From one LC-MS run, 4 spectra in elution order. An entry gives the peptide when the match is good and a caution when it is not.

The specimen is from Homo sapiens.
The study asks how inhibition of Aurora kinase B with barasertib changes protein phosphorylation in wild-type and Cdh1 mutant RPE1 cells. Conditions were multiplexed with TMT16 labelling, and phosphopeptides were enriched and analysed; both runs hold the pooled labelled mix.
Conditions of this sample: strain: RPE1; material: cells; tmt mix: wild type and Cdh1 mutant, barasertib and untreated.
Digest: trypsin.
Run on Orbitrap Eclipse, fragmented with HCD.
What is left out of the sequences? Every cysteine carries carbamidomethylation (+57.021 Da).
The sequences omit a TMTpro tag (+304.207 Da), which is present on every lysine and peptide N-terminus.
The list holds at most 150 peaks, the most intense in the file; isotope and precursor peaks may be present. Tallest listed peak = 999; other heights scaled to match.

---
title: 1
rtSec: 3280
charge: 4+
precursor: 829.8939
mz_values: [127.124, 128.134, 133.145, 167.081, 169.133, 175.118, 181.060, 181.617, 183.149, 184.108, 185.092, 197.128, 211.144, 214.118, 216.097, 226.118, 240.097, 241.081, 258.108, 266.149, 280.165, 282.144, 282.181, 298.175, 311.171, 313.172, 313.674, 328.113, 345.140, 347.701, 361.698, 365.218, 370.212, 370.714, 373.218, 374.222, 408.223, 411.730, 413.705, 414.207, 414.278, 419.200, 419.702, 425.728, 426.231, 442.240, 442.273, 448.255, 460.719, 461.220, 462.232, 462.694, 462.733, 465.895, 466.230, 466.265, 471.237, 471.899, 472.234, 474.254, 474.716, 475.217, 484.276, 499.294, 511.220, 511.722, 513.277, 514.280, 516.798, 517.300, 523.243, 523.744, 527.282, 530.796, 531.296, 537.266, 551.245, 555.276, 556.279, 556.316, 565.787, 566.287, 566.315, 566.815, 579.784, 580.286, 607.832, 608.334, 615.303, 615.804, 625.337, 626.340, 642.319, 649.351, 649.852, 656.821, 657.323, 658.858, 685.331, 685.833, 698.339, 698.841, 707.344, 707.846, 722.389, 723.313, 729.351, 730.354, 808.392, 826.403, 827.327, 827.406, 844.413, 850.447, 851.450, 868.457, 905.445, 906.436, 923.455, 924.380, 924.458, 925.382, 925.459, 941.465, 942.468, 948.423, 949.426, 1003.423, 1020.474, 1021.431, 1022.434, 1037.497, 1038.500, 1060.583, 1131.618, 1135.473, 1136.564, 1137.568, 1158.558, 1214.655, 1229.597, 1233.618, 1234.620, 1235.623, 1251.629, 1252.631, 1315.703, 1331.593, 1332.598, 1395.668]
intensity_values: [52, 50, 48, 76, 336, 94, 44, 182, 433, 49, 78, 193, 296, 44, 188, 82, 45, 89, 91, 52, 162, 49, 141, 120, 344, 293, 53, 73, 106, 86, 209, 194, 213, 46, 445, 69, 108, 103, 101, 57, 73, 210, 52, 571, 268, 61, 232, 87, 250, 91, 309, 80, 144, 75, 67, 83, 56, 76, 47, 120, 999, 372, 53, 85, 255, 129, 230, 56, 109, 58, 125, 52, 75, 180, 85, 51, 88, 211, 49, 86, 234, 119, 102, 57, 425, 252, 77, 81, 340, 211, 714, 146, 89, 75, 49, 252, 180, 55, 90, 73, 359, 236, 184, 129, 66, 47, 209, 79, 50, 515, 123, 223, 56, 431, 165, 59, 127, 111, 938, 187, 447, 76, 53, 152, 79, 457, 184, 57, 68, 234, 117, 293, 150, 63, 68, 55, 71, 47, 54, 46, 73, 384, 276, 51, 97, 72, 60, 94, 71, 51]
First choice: HGGS(ph)PQPLATTPLSQEPVNPPSEAS(ph)PTR (very strong)
Modified residues: phosphorylation on S4 and phosphorylation on S25; Taxon: Homo sapiens
Assignments: 127.124: reporter | 128.134: reporter | 133.145: reporter | 167.081: internal PS-H2O | 169.133: internal PV-CO | 175.118: y1 | 183.149: internal PL-CO | 185.092: internal PS | 197.128: internal PV | 211.144: internal PL | 214.118: internal VN | 216.097: internal SQ | 226.118: internal PQ | 240.097: internal QE-H2O | 258.108: internal QE | 280.165: internal PLS-H2O | 282.144: internal PPS | 282.181: internal PLA | 298.175: internal PLS | 311.171: internal PVN | 313.172: b4-H3PO4 2+ | 313.674: b4-H3PO4 2+ isotope | 345.140: internal SQE | 361.698: b5-H3PO4 2+ | 373.218: y3 | 374.222: y3 isotope | 408.223: internal PVNP | 413.705: y8-H3PO4 2+ | 414.207: y8-H3PO4 2+ isotope | 414.278: a1 | 425.728: b6-H3PO4 2+ | 426.231: internal PLSQ | 442.240: y4-H3PO4 | 442.273: b1 | 462.232: y9-H3PO4 2+ | 462.694: y8 2+ | 462.733: y9-H3PO4 2+ isotope | 474.254: b7-H3PO4 2+ | 474.716: b6 2+ | 475.217: b6 2+ isotope | 484.276: internal PLATT | 499.294: b2 | 511.220: y9 2+ | 511.722: y9 2+ isotope | 513.277: y5-H3PO4 | 514.280: y5-H3PO4 isotope | 523.243: b7 2+ | 523.744: b7 2+ isotope | 530.796: b8-H3PO4 2+ | 531.296: b8-H3PO4 2+ isotope | 555.276: internal PLSQE | 556.279: internal PLSQE isotope | 556.316: b3 | 566.315: b9-H3PO4 2+ | 566.815: b9-H3PO4 2+ isotope | 579.784: b8 2+ | 580.286: b8 2+ isotope | 608.334: internal PQPLAT | 615.303: b9 2+ | 615.804: b9 2+ isotope | 625.337: b4-H3PO4 | 626.340: b4-H3PO4 isotope | 642.319: y6-H3PO4 | 656.821: b10-H2O 2+ | 657.323: b10-H2O 2+ isotope | 707.344: b11-H2O 2+ | 707.846: b11-H2O 2+ isotope | 722.389: b5-H3PO4 | 723.313: b4 | 729.351: y7-H3PO4 | 730.354: y7-H3PO4 isotope | 826.403: y8-H3PO4 | 827.327: y7 | 827.406: y8-H3PO4 isotope | 850.447: b6-H3PO4 | 851.450: b6-H3PO4 isotope | 923.455: y9-H3PO4 | 924.380: y8 | 924.458: y9-H3PO4 isotope | 925.382: y8 isotope | 925.459: y9-H3PO4 2nd isotope | 948.423: b6 | 949.426: b6 isotope | 1003.423: y9-H2O | 1021.431: y9 | 1022.434: y9 isotope | 1037.497: y10-H3PO4 | 1038.500: y10-H3PO4 isotope | 1060.583: b8-H3PO4 | 1131.618: b9-H3PO4 | 1135.473: y10 | 1158.558: b8 | 1229.597: b9 | 1233.618: y12-H3PO4 | 1234.620: y12-H3PO4 isotope | 1235.623: y12-H3PO4 2nd isotope | 1331.593: y12 | 1332.598: y12 isotope

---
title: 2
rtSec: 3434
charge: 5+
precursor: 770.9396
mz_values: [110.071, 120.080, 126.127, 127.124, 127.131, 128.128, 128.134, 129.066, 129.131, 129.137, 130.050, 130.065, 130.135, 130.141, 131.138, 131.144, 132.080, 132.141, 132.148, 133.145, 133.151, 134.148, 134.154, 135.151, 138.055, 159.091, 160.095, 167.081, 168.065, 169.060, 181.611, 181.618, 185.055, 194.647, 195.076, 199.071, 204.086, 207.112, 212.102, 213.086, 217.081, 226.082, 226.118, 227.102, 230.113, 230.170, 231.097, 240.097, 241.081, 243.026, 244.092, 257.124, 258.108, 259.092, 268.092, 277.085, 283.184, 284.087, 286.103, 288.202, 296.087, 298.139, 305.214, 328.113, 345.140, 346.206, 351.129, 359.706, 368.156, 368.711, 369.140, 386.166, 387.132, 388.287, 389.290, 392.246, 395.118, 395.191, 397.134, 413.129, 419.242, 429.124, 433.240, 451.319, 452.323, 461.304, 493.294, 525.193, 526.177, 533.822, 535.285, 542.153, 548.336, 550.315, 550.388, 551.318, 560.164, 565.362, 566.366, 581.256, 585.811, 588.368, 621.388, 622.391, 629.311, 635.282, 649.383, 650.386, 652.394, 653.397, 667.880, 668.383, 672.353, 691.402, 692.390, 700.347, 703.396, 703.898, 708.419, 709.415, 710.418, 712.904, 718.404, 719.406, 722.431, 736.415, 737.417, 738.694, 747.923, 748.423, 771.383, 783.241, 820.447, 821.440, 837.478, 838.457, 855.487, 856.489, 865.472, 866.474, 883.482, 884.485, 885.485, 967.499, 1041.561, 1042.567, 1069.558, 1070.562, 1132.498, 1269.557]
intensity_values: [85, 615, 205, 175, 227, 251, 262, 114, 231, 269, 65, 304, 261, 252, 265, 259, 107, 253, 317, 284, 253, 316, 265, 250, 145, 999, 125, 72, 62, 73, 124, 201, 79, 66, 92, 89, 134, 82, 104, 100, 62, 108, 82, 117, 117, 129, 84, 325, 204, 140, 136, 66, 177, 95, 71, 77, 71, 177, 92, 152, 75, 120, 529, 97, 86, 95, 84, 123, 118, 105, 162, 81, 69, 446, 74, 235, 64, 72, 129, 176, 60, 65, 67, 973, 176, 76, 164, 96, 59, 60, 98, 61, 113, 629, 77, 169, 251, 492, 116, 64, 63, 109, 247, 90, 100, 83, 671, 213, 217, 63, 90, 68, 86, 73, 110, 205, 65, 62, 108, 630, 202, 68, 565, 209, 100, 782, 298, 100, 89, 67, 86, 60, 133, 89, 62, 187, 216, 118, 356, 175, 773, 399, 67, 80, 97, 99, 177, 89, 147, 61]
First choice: STGVSFWTQDS(ph)DENEQEQQSDTEEGSNK (very weak); STGVSFWTQDSDENEQEQQS(ph)DTEEGSNK (very weak); STGVSFWTQDSDENEQEQQSDT(ph)EEGSNK (very weak); STGVSFWT(ph)QDSDENEQEQQSDTEEGSNK (very weak)
Taxon: Homo sapiens
Assignments for the first candidate: 120.080: immonium F | 126.127: reporter | 127.124: reporter | 127.131: reporter | 128.128: reporter | 128.134: reporter | 129.131: reporter | 129.137: reporter | 130.135: reporter | 130.141: reporter | 131.138: reporter | 131.144: reporter | 132.141: reporter | 132.148: reporter | 133.145: reporter | 133.151: reporter | 134.148: reporter | 134.154: reporter | 135.151: reporter | 159.091: immonium W | 160.095: immonium W isotope | 199.071: internal DT-H2O | 212.102: internal TQ-H2O | 213.086: internal TE-H2O | 217.081: internal DT | 230.113: internal TQ | 231.097: internal TE | 240.097: internal EQ-H2O | 241.081: internal EE-H2O | 244.092: internal QD | 257.124: internal QQ | 258.108: internal EQ | 259.092: internal EE | 283.184: y2 2+ | 305.214: cleaved tag | 345.140: internal TQD | 346.206: y4-H2O 2+ | 368.156: internal QEQ-H2O | 386.166: internal QEQ | 392.246: b1 | 451.319: y1 | 452.323: y1 isotope | 493.294: b2 | 548.336: y2-NH3 | 550.315: b3 | 551.318: b3 isotope | 565.362: y2 | 566.366: y2 isotope | 621.388: a4 | 622.391: a4 isotope | 649.383: b4 | 650.386: b4 isotope | 652.394: y3 | 653.397: y3 isotope | 691.402: y4-H2O | 692.390: y4-NH3 | 708.419: a5 | 709.415: y4 | 710.418: y4 isotope | 718.404: b5-H2O | 719.406: b5-H2O isotope | 736.415: b5 | 737.417: b5 isotope | 820.447: y5-H2O | 838.457: y5 | 855.487: a6 | 856.489: a6 isotope | 865.472: b6-H2O | 866.474: b6-H2O isotope | 883.482: b6 | 884.485: b6 isotope | 885.485: b6 2nd isotope | 967.499: y6 | 1041.561: a7 | 1042.567: a7 isotope | 1069.558: b7 | 1070.562: b7 isotope

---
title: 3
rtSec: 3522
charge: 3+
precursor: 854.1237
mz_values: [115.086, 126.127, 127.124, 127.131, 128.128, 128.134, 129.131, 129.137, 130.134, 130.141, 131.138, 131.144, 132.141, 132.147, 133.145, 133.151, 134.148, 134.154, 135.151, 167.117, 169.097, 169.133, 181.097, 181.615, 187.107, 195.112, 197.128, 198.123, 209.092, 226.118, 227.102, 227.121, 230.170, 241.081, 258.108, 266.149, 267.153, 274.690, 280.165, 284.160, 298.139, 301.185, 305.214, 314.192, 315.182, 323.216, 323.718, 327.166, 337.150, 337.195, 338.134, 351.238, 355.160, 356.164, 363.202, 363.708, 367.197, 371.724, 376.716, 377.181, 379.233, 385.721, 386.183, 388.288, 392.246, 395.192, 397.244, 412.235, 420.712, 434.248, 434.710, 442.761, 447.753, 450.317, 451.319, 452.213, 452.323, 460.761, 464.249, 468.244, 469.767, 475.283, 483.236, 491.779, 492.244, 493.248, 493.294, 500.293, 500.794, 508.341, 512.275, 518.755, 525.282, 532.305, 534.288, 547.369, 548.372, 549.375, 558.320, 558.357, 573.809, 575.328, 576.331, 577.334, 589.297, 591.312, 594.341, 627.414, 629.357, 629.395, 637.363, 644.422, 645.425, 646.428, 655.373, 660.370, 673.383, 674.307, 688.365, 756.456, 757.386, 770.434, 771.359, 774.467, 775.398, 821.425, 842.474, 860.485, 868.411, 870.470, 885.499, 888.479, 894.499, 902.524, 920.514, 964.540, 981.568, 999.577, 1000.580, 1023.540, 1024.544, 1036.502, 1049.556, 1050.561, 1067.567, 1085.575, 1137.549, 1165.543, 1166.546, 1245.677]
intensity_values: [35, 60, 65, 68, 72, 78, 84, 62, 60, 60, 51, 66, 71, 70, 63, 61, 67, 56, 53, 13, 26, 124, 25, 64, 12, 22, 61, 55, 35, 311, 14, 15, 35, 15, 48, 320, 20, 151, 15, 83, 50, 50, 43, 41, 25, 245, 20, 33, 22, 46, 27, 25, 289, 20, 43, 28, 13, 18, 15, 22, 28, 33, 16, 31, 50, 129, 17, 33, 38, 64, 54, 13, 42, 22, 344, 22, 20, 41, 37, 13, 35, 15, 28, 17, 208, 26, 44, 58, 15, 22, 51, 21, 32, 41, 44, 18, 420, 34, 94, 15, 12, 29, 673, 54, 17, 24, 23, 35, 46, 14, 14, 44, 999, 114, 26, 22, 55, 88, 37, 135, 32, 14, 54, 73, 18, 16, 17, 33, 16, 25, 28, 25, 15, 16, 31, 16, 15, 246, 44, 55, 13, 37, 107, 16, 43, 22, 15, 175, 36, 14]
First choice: STT(ph)PPPAEPVSLPQEPPK (very strong)
Modified residues: phosphorylation on T3; Taxon: Homo sapiens
Assignments: 126.127: reporter | 127.124: reporter | 127.131: reporter | 128.128: reporter | 128.134: reporter | 129.131: reporter | 129.137: reporter | 130.134: reporter | 130.141: reporter | 131.138: reporter | 131.144: reporter | 132.141: reporter | 132.147: reporter | 133.145: reporter | 133.151: reporter | 134.148: reporter | 134.154: reporter | 135.151: reporter | 167.117: internal PP-CO | 169.097: internal PA | 169.133: internal PV-CO | 187.107: internal VS | 195.112: internal PP | 197.128: internal PV | 198.123: internal PQ-CO | 209.092: internal EP-H2O | 226.118: internal PQ | 227.102: internal EP | 227.121: internal PQ isotope | 258.108: internal QE | 266.149: internal PPA | 267.153: internal PPA isotope | 274.690: y2 2+ | 284.160: internal PVS | 298.139: internal PAE | 305.214: cleaved tag | 323.216: y3 2+ | 323.718: y3 2+ isotope | 337.150: internal PQE-H2O | 355.160: internal PQE | 356.164: internal PQE isotope | 363.202: internal PPPA | 392.246: b1 | 395.192: internal PPAE | 397.244: internal PVSL | 442.761: y5-H2O 2+ | 451.319: y1 | 452.213: internal PQEP | 452.323: y1 isotope | 468.244: internal LPQE | 475.283: b2-H2O | 491.779: y6-NH3 2+ | 492.244: internal PPPAE | 493.248: internal PPPAE isotope | 493.294: b2 | 500.293: y6 2+ | 500.794: y6 2+ isotope | 548.372: y2 | 549.375: y2 isotope | 576.331: b3-H3PO4 | 577.334: b3-H3PO4 isotope | 589.297: internal PPPAEP | 591.312: internal PPAEPV | 627.414: y3-H2O | 645.425: y3 | 646.428: y3 isotope | 673.383: b4-H3PO4 | 674.307: b3 | 756.456: y4-H2O | 770.434: b5-H3PO4 | 771.359: b4 | 774.467: y4 | 868.411: b5 | 885.499: y5-NH3 | 902.524: y5 | 981.568: y6-H2O | 999.577: y6 | 1000.580: y6 isotope | 1036.502: b7 | 1067.567: b8-H3PO4 | 1137.549: a8 | 1165.543: b8 | 1166.546: b8 isotope

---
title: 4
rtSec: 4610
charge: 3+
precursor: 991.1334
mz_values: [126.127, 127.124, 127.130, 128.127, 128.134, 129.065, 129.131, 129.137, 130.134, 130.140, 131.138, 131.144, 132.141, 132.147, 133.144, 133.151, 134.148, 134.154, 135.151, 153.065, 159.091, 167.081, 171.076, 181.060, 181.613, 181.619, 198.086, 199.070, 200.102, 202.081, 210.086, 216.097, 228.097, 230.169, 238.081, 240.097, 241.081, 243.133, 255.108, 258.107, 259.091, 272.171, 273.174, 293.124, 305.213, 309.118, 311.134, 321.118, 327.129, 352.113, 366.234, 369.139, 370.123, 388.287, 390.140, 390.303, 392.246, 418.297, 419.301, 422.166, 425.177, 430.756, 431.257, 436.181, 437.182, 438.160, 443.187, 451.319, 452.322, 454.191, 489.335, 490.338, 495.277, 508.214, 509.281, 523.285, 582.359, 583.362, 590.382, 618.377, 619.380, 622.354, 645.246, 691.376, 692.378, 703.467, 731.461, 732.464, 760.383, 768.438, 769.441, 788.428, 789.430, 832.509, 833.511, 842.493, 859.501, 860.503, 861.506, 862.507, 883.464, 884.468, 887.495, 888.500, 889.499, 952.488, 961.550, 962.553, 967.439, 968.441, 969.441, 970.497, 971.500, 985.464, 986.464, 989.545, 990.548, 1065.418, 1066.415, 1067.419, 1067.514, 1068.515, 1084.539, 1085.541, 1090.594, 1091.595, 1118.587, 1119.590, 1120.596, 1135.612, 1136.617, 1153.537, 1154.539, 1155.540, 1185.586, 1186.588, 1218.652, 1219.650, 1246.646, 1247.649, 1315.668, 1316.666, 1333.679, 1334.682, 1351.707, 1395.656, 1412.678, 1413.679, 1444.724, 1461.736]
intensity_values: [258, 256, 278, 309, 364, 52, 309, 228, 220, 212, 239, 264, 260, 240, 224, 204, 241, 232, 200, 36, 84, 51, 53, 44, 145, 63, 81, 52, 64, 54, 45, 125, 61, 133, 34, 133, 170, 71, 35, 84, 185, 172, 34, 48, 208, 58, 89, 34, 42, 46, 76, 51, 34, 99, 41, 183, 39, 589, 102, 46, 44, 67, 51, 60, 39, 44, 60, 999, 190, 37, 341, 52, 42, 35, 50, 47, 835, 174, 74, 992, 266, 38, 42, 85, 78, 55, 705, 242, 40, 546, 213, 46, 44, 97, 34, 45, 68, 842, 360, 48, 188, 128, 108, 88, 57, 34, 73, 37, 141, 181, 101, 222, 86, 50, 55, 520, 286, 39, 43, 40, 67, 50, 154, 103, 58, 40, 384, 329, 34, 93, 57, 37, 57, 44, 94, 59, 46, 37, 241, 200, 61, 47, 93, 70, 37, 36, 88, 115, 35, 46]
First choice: IAELEEEQSQGS(ph)TTNSDWMK (strong); IAELEEEQSQGST(ph)TNSDWMK (very weak)
Modified residues: phosphorylation on S12; Taxon: Homo sapiens
Assignments for the first candidate: 126.127: reporter | 127.124: reporter | 127.130: reporter | 128.127: reporter | 128.134: reporter | 129.131: reporter | 129.137: reporter | 130.134: reporter | 130.140: reporter | 131.138: reporter | 131.144: reporter | 132.141: reporter | 132.147: reporter | 133.144: reporter | 133.151: reporter | 134.148: reporter | 134.154: reporter | 135.151: reporter | 159.091: immonium W | 198.086: internal QS-H2O | 202.081: internal NS | 216.097: internal QS | 240.097: internal EQ-H2O | 241.081: internal EE-H2O | 243.133: internal EL | 258.107: internal EQ | 259.091: internal EE | 305.213: cleaved tag | 390.303: a1 | 418.297: b1 | 419.301: b1 isotope | 451.319: y1 | 452.322: y1 isotope | 489.335: b2 | 490.338: b2 isotope | 582.359: y2 | 583.362: y2 isotope | 590.382: a3 | 618.377: b3 | 619.380: b3 isotope | 703.467: a4 | 731.461: b4 | 732.464: b4 isotope | 768.438: y3 | 769.441: y3 isotope | 832.509: a5 | 833.511: a5 isotope | 842.493: b5-H2O | 860.503: b5 | 861.506: b5 isotope | 862.507: b5 2nd isotope | 883.464: y4 | 884.468: y4 isotope | 952.488: y5-H2O | 970.497: y5 | 971.500: y5 isotope | 985.464: parent-NH3 3+ | 1067.514: y6-NH3 | 1068.515: y6-NH3 isotope | 1084.539: y6 | 1085.541: y6 isotope | 1090.594: a7 | 1091.595: a7 isotope | 1118.587: b7 | 1119.590: b7 isotope | 1120.596: b7 2nd isotope | 1185.586: y7 | 1186.588: y7 isotope | 1218.652: a8 | 1219.650: a8 isotope | 1246.646: b8 | 1247.649: b8 isotope | 1315.668: b9-H2O | 1316.666: b9-H2O isotope | 1333.679: b9 | 1334.682: b9 isotope | 1412.678: y10-H3PO4 | 1413.679: y10-H3PO4 isotope | 1461.736: b10